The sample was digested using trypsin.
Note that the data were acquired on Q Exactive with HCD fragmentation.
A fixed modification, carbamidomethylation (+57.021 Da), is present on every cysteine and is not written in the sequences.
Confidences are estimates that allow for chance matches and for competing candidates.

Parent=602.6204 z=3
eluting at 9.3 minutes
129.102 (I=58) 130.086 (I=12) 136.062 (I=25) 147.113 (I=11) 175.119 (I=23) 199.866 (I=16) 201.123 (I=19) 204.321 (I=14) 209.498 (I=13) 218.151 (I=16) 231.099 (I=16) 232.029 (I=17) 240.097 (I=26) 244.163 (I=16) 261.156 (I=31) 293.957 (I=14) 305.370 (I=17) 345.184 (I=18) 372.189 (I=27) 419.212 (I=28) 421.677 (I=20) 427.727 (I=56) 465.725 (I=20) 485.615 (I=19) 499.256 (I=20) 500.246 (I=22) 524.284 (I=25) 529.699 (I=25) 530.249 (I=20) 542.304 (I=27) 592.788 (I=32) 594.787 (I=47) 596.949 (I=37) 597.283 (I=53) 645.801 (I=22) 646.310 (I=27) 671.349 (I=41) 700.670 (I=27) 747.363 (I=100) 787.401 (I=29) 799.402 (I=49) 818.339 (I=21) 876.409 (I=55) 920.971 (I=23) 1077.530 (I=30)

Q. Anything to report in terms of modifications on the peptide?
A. Negative.

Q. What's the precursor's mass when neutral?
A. 1804.839 Da, which is the difference m/z − 1.00728 multiplied by 3.

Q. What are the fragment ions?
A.
| m/z | ion |
|---|---|
| 147.113 | y1 |
| 261.156 | y2 |
| 646.310 | y5 |
| 747.363 | y6 |
| 876.409 | y7 |
| 542.304 | b4 |
| 671.349 | b5 |
| 799.402 | b6 |
| 465.725 | b7 2+ |
| 530.249 | b8 2+ |
| 129.102 | y1-H2O |
| 130.086 | y1-NH3 |
| 372.189 | y3-NH3 |
| 500.246 | y4-NH3 |
| 596.949 | precursor-NH3 3+ |
| 597.283 | precursor-NH3 3+ isotope |

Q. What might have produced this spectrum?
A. RKQEEQMETEQQNK (confidence 0.99)

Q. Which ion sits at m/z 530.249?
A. m/z 530.249 = b8 2+; the first 8 residues (RKQEEQME), charge 2+.

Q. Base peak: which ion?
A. Peak m/z 747.363 -> y6: the last 6 residues (TEQQNK), charge 1+.

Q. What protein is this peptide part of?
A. PC4 and SFRS1-interacting protein (Psip1, Q99JF8), residues 314 to 327.